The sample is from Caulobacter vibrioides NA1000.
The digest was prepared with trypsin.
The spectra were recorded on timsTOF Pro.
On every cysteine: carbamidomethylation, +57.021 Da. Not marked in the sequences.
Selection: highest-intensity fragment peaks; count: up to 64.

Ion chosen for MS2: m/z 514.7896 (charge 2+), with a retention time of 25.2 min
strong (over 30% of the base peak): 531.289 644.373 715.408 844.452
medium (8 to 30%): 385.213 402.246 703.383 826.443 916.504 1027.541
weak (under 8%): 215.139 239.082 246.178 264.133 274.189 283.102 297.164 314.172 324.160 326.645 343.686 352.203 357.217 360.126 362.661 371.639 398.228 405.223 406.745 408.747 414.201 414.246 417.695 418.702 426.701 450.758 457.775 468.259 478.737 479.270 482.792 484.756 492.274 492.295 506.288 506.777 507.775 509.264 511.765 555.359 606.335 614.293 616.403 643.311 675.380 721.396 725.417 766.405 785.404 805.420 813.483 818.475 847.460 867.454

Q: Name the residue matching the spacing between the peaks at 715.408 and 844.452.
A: The step is 129.044; glutamate (E) has residue mass 129.043 and matches it.

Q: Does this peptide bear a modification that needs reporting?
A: No, nothing to report.

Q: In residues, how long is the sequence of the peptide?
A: 9 residues in total.

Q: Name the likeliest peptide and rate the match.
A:
1. AIEALEQVR (prob. 99%)

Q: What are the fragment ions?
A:
y2: 274.189
b3: 314.172
b4: 385.213
y3: 402.246
y8++: 479.270
y4: 531.289
y5: 644.373
y6: 715.408
y7-H2O: 826.443
y7: 844.452